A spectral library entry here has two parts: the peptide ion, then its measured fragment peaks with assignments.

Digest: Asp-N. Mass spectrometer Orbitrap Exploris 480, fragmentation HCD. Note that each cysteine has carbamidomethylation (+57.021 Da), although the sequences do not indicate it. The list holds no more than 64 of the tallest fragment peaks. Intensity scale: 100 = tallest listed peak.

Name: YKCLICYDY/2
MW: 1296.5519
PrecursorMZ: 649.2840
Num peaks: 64
120.081 16
129.102 65
133.043 19 imm. C(cam)
136.076 100 imm. Y
141.103 4
165.055 19
169.097 3
171.113 5
181.098 9
182.081 34 y1
183.077 4
184.060 3
187.108 3
197.165 3
199.108 3
201.087 6
201.124 5
205.097 4
226.119 3
233.092 7
240.134 8
244.112 4
246.127 11
251.103 20
261.087 3
262.072 7
270.182 3
274.122 31
279.080 4
279.098 19 y2-H2O
292.166 12 b2
296.106 29
301.157 3
310.142 3
317.128 5
324.102 16
387.206 17 internal CLI
402.218 3 internal KCL
421.118 4
430.212 13
439.128 24 internal CYD
452.196 12 b3
460.170 3 y3
515.302 5 internal KCLI
527.279 3
543.298 5
547.235 4 internal CLIC
565.280 13 b4
595.843 3
612.230 3
620.204 6 y4
651.363 9
651.856 7
678.364 11 b5
685.365 3
700.366 5
708.380 9
708.880 19
725.315 8
798.927 5
838.390 8 b6
953.425 5
1116.489 4 b8
1159.612 4
How sure: 0.99

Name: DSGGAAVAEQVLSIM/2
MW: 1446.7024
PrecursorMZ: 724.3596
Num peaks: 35
120.081 70
129.103 54
133.061 100
134.499 33
135.909 33
136.076 80
143.833 31
150.059 40 y1
154.592 32
165.206 34
173.129 97
175.071 35 a2
187.108 78
188.716 34
201.124 50
203.066 45 b2
220.094 77
235.300 32
263.143 77 y2
280.585 38
329.146 80 internal AEQ
341.220 33 internal QVL
379.864 33
388.147 38 b5
411.108 32
428.214 81 internal VAEQ
459.184 65 b6
558.252 73 b7
759.241 36
886.388 50 b10
985.462 81 b11
991.559 46
992.249 38
1100.607 58
1229.659 61
How sure: 0.99

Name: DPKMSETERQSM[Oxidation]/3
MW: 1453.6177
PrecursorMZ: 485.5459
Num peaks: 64
129.102 100
130.050 10
149.027 9
166.053 58 y1
171.077 44
179.049 10
185.092 28 a2
189.087 16 y2-CH4SO
195.077 9 b2-H2O
209.104 7
213.087 17 b2
226.155 41
235.075 9 y2-H2O
253.085 18 y2
264.136 7
273.142 7
287.140 6
323.173 8 b3-H2O
341.182 16 b3
343.168 7
346.707 9
357.196 18 internal PKM
396.238 7
404.232 7
408.190 17
413.865 27
414.194 39
419.868 80
435.529 6
444.230 7 a4
447.929 23
472.223 20 b4
473.248 16 y4-CH4SO
480.235 16
516.725 16
530.266 12
537.246 35 y4
544.265 19
559.253 20 b5
570.266 9
573.272 14 internal PKMSE
578.775 14
579.271 14
580.773 14
584.281 13
587.779 17
602.289 29 y5-CH4SO
629.337 7
648.275 11 y5-H2O
666.288 43 y5
688.299 16 b6
703.337 33 y6-CH4SO
731.333 8
734.316 8
749.326 6 y6-H2O
761.417 8
767.337 34 y6
818.368 7
832.458 17
834.378 7
857.414 7
862.369 12
931.396 7
949.408 9
How sure: 0.99

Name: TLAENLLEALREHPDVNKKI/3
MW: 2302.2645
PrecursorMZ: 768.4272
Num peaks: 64
129.102 13
143.118 5
187.144 100 a2
200.140 3
201.087 7 internal AE
215.139 36 b2
226.118 2
243.146 3 internal NK
244.093 3 internal EN
257.198 3 internal KK
260.197 12 y2
286.176 13 b3
315.131 6 internal AEN
388.293 3 y3
407.246 5 y7++
426.201 3 internal PDVN
428.215 3 internal LAEN
502.337 4 y4
554.296 7 internal PDVNK
601.403 5 y5
624.340 3 b6-H2O
642.346 4 b6
682.393 4 internal PDVNKK
697.388 3
735.422 3
745.378 3
765.924 3 y13-H2O++
766.422 5 y13-NH3++
775.431 5
813.482 10 y7
822.468 4 y14-H2O++
831.473 7 y14++
831.973 16
849.463 2
879.504 3 y15-NH3++
879.990 8
888.019 3 y15++
888.514 12
906.978 3
915.981 13
944.507 4
945.025 9
945.539 13
971.022 3
971.521 4
979.534 7
980.028 18
989.035 3
1001.060 4
1001.548 6
1009.560 5 y17++
1010.056 12 y17++ isotope
1023.060 3
1036.570 6 y18-NH3++
1045.074 26 y18++
1045.577 55 y18++ isotope
1062.548 3
1076.596 3
1139.609 3
1276.668 9
1277.677 9
1290.667 3
1488.739 2
1489.755 5
How sure: 0.99

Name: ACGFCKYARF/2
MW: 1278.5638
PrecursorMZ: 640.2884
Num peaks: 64
120.081 20 imm. F
127.050 4
129.102 11
133.043 24 imm. C(cam)
136.076 2 imm. Y
141.066 7
153.066 4
165.102 3
175.119 3
177.102 10 internal GF-CO
190.065 3 internal CG-CO
198.087 34
204.080 23 a2
205.097 3 internal GF
215.048 21
218.059 13 internal CG
232.075 30 b2
246.156 3
271.122 4
272.106 5
289.097 27 b3
289.132 15 internal CK
305.161 5 y2-NH3
308.106 4 internal FC
322.187 9 y2
337.133 6
365.128 16 internal CGF
393.224 18 y3
408.170 9 a4
409.219 7
422.710 13 y6++
436.165 4 b4
451.221 6
452.196 3 internal CKY
496.245 7 y7++
522.231 4
522.726 4
524.755 20 y8++
531.237 15
537.315 6
556.288 48 y4
557.751 4 b9++
566.755 15
594.784 2
595.766 3
596.257 7 y9-NH3++
604.771 37 y9++
622.771 4
656.287 4
667.358 4 y5-NH3
679.335 3
684.384 41 y5
697.346 12
753.405 3
827.387 8 y6-NH3
844.414 77 y6
883.424 4
887.355 3 b7
901.435 19
957.496 2
991.482 23 y7
1031.478 9 y8-NH3
1048.504 100 y8
1208.536 6 y9
How sure: 0.99